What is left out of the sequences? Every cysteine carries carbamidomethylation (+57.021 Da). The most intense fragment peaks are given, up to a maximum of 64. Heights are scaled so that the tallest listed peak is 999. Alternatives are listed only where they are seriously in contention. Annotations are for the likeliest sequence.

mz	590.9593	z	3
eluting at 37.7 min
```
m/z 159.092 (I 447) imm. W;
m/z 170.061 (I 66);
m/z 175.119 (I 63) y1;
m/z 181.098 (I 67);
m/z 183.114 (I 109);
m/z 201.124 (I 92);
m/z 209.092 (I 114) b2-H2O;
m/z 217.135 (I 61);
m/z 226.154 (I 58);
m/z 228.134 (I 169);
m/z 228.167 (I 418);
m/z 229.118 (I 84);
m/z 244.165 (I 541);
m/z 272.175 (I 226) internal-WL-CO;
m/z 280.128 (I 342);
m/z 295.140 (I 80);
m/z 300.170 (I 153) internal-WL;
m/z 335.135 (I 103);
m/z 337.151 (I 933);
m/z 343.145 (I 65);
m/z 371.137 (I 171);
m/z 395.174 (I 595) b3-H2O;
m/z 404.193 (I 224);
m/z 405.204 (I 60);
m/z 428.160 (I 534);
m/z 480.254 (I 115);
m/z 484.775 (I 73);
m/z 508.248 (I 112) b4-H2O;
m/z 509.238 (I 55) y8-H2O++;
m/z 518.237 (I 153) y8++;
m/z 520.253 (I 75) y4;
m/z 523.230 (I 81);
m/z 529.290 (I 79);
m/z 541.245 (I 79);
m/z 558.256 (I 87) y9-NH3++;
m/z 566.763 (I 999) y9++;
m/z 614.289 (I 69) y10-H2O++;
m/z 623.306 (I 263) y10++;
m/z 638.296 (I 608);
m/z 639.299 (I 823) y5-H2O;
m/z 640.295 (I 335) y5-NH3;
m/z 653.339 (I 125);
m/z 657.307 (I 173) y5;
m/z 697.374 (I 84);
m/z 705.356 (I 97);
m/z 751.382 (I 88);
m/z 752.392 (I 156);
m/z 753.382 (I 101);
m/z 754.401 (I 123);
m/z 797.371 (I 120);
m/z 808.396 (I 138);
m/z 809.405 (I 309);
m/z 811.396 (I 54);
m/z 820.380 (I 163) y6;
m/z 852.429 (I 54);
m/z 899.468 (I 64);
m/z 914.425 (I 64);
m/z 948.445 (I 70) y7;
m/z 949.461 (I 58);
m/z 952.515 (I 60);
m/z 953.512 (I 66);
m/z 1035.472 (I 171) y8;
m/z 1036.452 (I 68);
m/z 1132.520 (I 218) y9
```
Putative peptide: EPWLLPSQYHDMVR, probability 0.99
Modified residues: none | Elemental formula: C81H119N21O22S | Cleavages seen: 8 of 13 | Protein's organism: Equus caballus | Order not shown by the fragments: E1-L4, D11-V13
Likely interfering peptide: LACCVVGVCGPAPWAR (3+), giving y4 529.290, y6 697.374, y7 754.401, y8 914.425

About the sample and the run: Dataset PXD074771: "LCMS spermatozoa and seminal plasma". Sample from Equus caballus. Paired proteomic comparison of seminal plasma and spermatozoa fractions obtained from the same ejaculates of adult stallions. The aim is to compare abundance-based functional specialization between the two semen compartments. The sample: material: spermatozoa (semen pellet). Proteins were proteolysed with trypsin. Acquisition: HCD on Q Exactive HF.